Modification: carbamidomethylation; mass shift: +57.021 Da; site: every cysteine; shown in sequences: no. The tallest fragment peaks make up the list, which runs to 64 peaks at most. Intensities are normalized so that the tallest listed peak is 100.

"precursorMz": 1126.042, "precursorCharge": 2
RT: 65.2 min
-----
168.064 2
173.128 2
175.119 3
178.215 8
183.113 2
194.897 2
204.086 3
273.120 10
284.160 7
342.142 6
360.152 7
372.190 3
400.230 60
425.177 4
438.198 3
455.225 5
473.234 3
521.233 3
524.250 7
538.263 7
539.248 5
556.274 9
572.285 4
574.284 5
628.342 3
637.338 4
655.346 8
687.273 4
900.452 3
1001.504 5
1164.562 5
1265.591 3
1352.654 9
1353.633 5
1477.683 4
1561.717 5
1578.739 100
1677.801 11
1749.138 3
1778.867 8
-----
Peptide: SGQSLTVPESTYTSIQGDPQR
Est. probability: 0.99
Formula: C94H151N27O37; Monoisotopic mass: 2250.0764 Da; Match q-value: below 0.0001; Source protein: Phosphoprotein associated with glycosphingolipid-enriched microdomains 1 (PAG1, Q9NWQ8); Position in protein: 330-350; Protein's organism: Homo sapiens; Measured neutral mass: 2250.069 Da; Order not fixed by the main ion series: S1-Q3, P8-E9, S10-T11, S14-Q16, G17-D18, P19-Q20
Ion assignments:
y1+ 175.119
b3+ 273.120
b4-H2O+ 342.142
b4+ 360.152
y3+ 400.230
b5-H2O+ 455.225
b5+ 473.234
b6-H2O+ 556.274
y5+ 572.285
b6+ 574.284
b7-H2O+ 655.346
y8+ 900.452
y9+ 1001.504
y10+ 1164.562
y12+ 1352.654
y14-NH3+ 1561.717
y14+ 1578.739
y15+ 1677.801
y16+ 1778.867

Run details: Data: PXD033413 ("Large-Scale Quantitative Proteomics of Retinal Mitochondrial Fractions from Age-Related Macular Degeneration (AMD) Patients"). Species of origin: Homo sapiens. Sample conditions: material: retinal pigment epithelium, organelle-enriched fraction; clinical group: early AMD (Minnesota Grading System stage 2). The protease used was trypsin. The measurements were made on Orbitrap Fusion Lumos.